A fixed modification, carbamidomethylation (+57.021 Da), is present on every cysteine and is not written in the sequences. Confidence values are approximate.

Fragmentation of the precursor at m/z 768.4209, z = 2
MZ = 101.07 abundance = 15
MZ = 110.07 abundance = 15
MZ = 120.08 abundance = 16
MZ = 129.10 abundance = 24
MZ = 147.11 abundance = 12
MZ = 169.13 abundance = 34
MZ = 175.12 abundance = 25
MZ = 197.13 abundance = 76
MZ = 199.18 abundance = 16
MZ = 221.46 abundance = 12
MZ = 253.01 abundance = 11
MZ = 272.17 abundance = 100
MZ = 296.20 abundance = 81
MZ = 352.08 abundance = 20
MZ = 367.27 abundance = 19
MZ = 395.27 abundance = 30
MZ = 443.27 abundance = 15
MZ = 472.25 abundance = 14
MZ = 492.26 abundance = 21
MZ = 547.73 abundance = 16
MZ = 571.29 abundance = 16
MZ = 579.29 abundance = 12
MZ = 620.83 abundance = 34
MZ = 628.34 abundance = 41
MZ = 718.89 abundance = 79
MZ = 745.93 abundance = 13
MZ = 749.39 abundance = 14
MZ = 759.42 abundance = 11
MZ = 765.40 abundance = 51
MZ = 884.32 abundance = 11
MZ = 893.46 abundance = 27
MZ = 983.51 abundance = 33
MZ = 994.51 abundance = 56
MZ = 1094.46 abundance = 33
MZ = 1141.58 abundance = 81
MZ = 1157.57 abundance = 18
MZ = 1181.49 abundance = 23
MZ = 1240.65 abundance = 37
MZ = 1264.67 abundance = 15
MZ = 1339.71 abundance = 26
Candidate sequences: {"VPVVFTQHGVAEPR": "firm, 99%"}
Formula: C70H110N20O19; Theoretical neutral mass: 1534.8256 Da; Backbone bonds with an ion: 11 of 13; Source protein: Intermembrane lipid transfer protein VPS13D (VPS13D, Q5THJ4); Protein's organism: Homo sapiens
Ion assignments:
MZ = 101.07 abundance = 15 assignment = immonium Q
MZ = 110.07 abundance = 15 assignment = immonium H
MZ = 120.08 abundance = 16 assignment = immonium F
MZ = 129.10 abundance = 24 assignment = ?
MZ = 147.11 abundance = 12 assignment = ?
MZ = 169.13 abundance = 34 assignment = a2
MZ = 175.12 abundance = 25 assignment = y1
MZ = 197.13 abundance = 76 assignment = b2
MZ = 199.18 abundance = 16 assignment = ?
MZ = 221.46 abundance = 12 assignment = ?
MZ = 253.01 abundance = 11 assignment = ?
MZ = 272.17 abundance = 100 assignment = y2
MZ = 296.20 abundance = 81 assignment = b3
MZ = 352.08 abundance = 20 assignment = ?
MZ = 367.27 abundance = 19 assignment = a4
MZ = 395.27 abundance = 30 assignment = b4
MZ = 443.27 abundance = 15 assignment = int(PVVF)
MZ = 472.25 abundance = 14 assignment = y4
MZ = 492.26 abundance = 21 assignment = ?
MZ = 547.73 abundance = 16 assignment = ?
MZ = 571.29 abundance = 16 assignment = y10^2
MZ = 579.29 abundance = 12 assignment = ?
MZ = 620.83 abundance = 34 assignment = y11^2
MZ = 628.34 abundance = 41 assignment = y6
MZ = 718.89 abundance = 79 assignment = y13^2
MZ = 745.93 abundance = 13 assignment = ?
MZ = 749.39 abundance = 14 assignment = ?
MZ = 759.42 abundance = 11 assignment = p-H2O^2
MZ = 765.40 abundance = 51 assignment = y7
MZ = 884.32 abundance = 11 assignment = ?
MZ = 893.46 abundance = 27 assignment = y8
MZ = 983.51 abundance = 33 assignment = ?
MZ = 994.51 abundance = 56 assignment = y9
MZ = 1094.46 abundance = 33 assignment = ?
MZ = 1141.58 abundance = 81 assignment = y10
MZ = 1157.57 abundance = 18 assignment = ?
MZ = 1181.49 abundance = 23 assignment = ?
MZ = 1240.65 abundance = 37 assignment = y11
MZ = 1264.67 abundance = 15 assignment = b12
MZ = 1339.71 abundance = 26 assignment = y12

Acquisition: Sample from Homo sapiens. The proteins were cleaved with trypsin. Fragmentation was done with HCD.